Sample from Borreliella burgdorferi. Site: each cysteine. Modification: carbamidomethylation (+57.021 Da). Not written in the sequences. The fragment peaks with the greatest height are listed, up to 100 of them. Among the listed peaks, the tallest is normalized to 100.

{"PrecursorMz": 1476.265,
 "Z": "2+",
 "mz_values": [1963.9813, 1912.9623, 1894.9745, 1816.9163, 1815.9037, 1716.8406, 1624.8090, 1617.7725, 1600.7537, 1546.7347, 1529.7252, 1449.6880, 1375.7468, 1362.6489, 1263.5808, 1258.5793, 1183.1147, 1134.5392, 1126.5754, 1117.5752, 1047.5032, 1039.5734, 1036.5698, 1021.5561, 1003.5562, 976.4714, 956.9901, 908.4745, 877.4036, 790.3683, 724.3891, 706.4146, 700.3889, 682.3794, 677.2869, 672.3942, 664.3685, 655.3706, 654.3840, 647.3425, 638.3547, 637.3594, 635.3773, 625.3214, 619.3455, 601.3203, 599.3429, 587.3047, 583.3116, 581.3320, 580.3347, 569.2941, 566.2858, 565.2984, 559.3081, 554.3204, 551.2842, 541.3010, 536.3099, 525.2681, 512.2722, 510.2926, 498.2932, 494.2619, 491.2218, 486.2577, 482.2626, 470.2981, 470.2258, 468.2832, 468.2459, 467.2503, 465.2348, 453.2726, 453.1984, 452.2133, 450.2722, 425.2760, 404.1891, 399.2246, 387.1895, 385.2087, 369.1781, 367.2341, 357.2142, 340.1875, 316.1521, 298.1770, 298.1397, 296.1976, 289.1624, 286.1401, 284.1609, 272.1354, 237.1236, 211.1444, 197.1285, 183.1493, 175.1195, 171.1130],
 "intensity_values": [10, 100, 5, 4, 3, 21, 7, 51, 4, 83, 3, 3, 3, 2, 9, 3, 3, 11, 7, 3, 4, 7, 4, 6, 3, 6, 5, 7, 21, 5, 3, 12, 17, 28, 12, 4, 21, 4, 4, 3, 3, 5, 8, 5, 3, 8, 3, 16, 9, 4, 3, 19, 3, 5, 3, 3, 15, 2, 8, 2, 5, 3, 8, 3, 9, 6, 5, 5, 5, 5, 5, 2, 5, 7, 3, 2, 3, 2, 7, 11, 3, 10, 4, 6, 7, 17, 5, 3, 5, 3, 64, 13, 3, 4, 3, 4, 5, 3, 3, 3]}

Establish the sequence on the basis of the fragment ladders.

Precursor record: m/z 1476.265 | charge 2+ | neutral mass 2950.515 Da.

In the y series, reading runs from the C-terminus and begins at water plus a proton (19.018):
y1 175.1195: +156.1017 = R
y2 289.1624: +114.0429 = N
y3 404.1891: +115.0267 = maybe D
y4 491.2218: +87.0327 = S
y 677.2869: +186.0651 = maybe W, or A + D, or E + G; order not shown
y 790.3683: +113.0814 = L/I
y 877.4036: +87.0353 = S
y 976.4714: +99.0678 = V
y 1047.5032: +71.0318 = A
y 1134.5392: +87.0360 = S
y 1263.5808: +129.0416 = E
y 1362.6489: +99.0681 = V
y 1449.6880: +87.0391 = S
y 1546.7347: +97.0467 = P
y 1617.7725: +71.0378 = A
y 1716.8406: +99.0681 = V
y 1815.9037: +99.0631 = V
y 1912.9623: +97.0586 = P
MH+ exceeds the last y ion by 1038.56, corresponding to a stretch of undetermined residues

b ladder from the N-terminus, baseline proton = 1.007:
b2 171.1130: +170.1057 = maybe A + V, or G + L/I; order not shown
b3 286.1401: +115.0271 = D
b4 385.2087: +99.0686 = V
b5 486.2577: +101.0490 = T
b6 587.3047: +101.0470 = T
b7 700.3889: +113.0842 = L/I
b 1039.5734: +339.1845 = a stretch of undetermined residues

These steps get as far as [170.1057]DVTTL[339.1845]PVVAPSVESAVSL[186.0651]S[115.0267]NR, leaving the gaps open. Any L could be I.

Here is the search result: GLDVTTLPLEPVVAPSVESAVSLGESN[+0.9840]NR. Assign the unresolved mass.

GL weighs 170.106, for the gap of 170.1057.
PLE weighs 339.179, for the gap of 339.1845.
GE weighs 186.064, for the gap of 186.0651.
N[+0.9840] weighs 115.027, for the gap of 115.0267.
Whole peptide: calculated 2950.514 Da, measured 2950.515.

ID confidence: 0.98
Identified fragments: 171.1130 b2; 175.1195 y1; 183.1493 internal LP-CO; 197.1285 internal PV; 211.1444 internal LP; 272.1354 y2-NH3; 284.1609 internal PSV; 286.1401 b3; 289.1624 y2; 296.1976 internal PVV; 298.1397 internal DVT-H2O; 316.1521 internal DVT; 340.1875 internal PLE; 357.2142 a4; 367.2341 internal PVVA; 385.2087 b4; 387.1895 internal VESA; 404.1891 y3; 425.2760 internal TLPL; 453.2726 internal LPLE; 468.2459 b5-H2O; 486.2577 b5; 491.2218 y4; 536.3099 internal PLEPV; 559.3081 a6; 569.2941 b6-H2O; 587.3047 b6; 635.3773 internal PLEPVV; 672.3942 a7; 677.2869 y6; 682.3794 b7-H2O; 700.3889 b7; 790.3683 y7; 877.4036 y8; 956.9901 y19^2; 976.4714 y9; 1021.5561 b10-H2O; 1039.5734 b10; 1047.5032 y10; 1117.5752 y22-H2O^2; 1126.5754 y22^2; 1134.5392 y11; 1183.1147 y23^2; 1263.5808 y12; 1362.6489 y13; 1449.6880 y14; 1546.7347 y15; 1600.7537 y16-NH3; 1617.7725 y16; 1716.8406 y17; 1815.9037 y18; 1816.9163 y18 M+1; 1912.9623 y19